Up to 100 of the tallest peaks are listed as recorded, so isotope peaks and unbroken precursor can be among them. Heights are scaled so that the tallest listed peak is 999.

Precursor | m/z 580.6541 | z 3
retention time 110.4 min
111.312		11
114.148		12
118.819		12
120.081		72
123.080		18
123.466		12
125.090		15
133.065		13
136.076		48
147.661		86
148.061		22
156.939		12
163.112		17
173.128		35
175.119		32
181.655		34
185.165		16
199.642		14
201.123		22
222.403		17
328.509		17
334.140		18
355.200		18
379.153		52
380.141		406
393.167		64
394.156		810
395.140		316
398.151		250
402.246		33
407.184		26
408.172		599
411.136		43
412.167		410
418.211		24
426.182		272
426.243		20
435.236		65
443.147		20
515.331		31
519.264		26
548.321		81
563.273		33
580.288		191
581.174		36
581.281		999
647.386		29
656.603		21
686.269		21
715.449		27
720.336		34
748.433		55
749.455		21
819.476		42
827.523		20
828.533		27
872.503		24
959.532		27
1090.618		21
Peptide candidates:
1. LGLANYFAAATVLPYR, fairly high
Formula: C83H126N20O21 | Theoretical neutral mass: 1738.9406 Da | Share of listed intensity explained: 9% | Cleavages seen: 6 of 15 | Precursor neutral mass: 1738.940 Da | Stretches of unproven order: L1-A9, P14-Y15
Assignments:
- 175.119: y1
- 435.236: y3
- 548.321: y4
- 647.386: y5
- 748.433: y6
- 819.476: y7
- 418.211: y3-NH3
- 872.503: y8-H2O
- 1090.618: y10-H2O
- 120.081: Imm-F
- 136.076: Imm-Y

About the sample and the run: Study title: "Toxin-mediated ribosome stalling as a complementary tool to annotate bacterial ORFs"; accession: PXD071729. The sample was obtained from Mycobacterium tuberculosis H37Rv. enzyme=trypsin. Instrument used: Orbitrap Eclipse.